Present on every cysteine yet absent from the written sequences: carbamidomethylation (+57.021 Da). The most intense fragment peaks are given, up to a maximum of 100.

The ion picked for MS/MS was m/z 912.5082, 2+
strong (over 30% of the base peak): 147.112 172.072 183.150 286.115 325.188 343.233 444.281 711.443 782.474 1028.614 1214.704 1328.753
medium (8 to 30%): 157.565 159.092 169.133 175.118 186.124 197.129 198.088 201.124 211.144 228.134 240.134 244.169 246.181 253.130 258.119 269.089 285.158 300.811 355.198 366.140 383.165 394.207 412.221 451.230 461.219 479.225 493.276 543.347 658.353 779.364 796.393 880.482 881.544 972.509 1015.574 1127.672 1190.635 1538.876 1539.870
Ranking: {"NGNPINSVFVAPAVTPVK": "almost certain"}
Theoretical neutral mass: 1822.9941 Da
Error: +4.2 ppm
Backbone bonds with an ion: 15 of 17
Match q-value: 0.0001
Source protein: Cyclic GMP-AMP phosphodiesterase SMPDL3A (Smpdl3a, Q641Z7)
Taxon: Rattus norvegicus
Neutral mass: 1823.002 Da
Fragment matches: y1 147.112; y2 246.181; y3 343.233; y4 444.281; y5 543.347; y7 711.443; y8 782.474; y9 881.544; y10 1028.614; y11 1127.672; y12 1214.704; y13 1328.753; y15 1538.876; b2 172.072; b3 286.115; b4 383.165; b8 796.393; b3-NH3 269.089; b4-NH3 366.140; b5-NH3 479.225; b8-NH3 779.364; a3 258.119; int(PV-CO) 169.133; int(PI-CO) 183.150; int(PV) 197.129; int(VT) 201.124; int(PI) 211.144; int(IN) 228.134; int(APA) 240.134; int(NPI) 325.188; int(PINS) 412.221; int(PINSVF) 658.353; y15 isotope 1539.870

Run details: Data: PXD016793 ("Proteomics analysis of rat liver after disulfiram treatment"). The analysed material came from Rattus norvegicus. Recorded for this sample: strain: Sprague-Dawley; material: liver; treatment: none (standard diet alone); dose: 0 mg/kg body weight; medium: standard diet; time: 12 weeks. The proteins were cleaved with trypsin. Tandem mass spectra were obtained on Q Exactive by means of HCD fragmentation.